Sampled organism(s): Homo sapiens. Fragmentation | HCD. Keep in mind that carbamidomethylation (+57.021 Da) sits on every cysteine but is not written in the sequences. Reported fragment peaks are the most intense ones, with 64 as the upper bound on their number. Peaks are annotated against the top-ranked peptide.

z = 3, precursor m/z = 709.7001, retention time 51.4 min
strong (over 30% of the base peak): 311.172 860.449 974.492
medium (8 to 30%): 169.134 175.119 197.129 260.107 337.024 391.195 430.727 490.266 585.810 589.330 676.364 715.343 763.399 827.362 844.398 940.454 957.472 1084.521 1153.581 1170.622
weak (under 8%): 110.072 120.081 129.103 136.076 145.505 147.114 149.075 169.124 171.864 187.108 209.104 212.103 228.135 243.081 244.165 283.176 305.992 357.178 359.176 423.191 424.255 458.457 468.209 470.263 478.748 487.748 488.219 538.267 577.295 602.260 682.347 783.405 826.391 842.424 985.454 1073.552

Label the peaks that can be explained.
175.119: y1+; 391.195: y3+; 490.266: y4+; 589.330: y5+; 676.364: y6+; 763.399: y7+; 860.449: y8+; 430.727: y8++; 974.492: y9+; 487.748: y9++; 1073.552: y10+; 1170.622: y11+; 585.810: y11++; 260.107: b2+; 359.176: b3+; 488.219: b4+; 602.260: b5+; 715.343: b6+; 844.398: b7+; 957.472: b8+; 1153.581: b10+; 842.424: y8-H2O+; 478.748: y9-H2O++; 577.295: y11-NH3++; 243.081: b2-NH3+; 826.391: b7-H2O+; 827.362: b7-NH3+; 940.454: b8-NH3+; 169.134: internal PV-CO; 187.108: internal SV; 197.129: internal PV; 212.103: internal NP; 228.135: internal QV; 311.172: internal PVN; 357.178: internal QVE; 424.255: internal LPVN; 470.263: internal NLEL

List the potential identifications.
MQVENLELPVNPSSVVSER
Match confidence: confident

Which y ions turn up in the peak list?
y1, y3, y4, y5, y6, y7, y8, y9, y10 and y11.

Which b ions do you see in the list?
b2, b3, b4, b5, b6, b7, b8 and b10.

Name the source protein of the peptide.
5-hydroxytryptamine receptor 2C (HTR2C, P28335), residues 436 to 454.

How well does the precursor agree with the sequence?
Against the calculated m/z of 709.6965, the error is +5.0 ppm.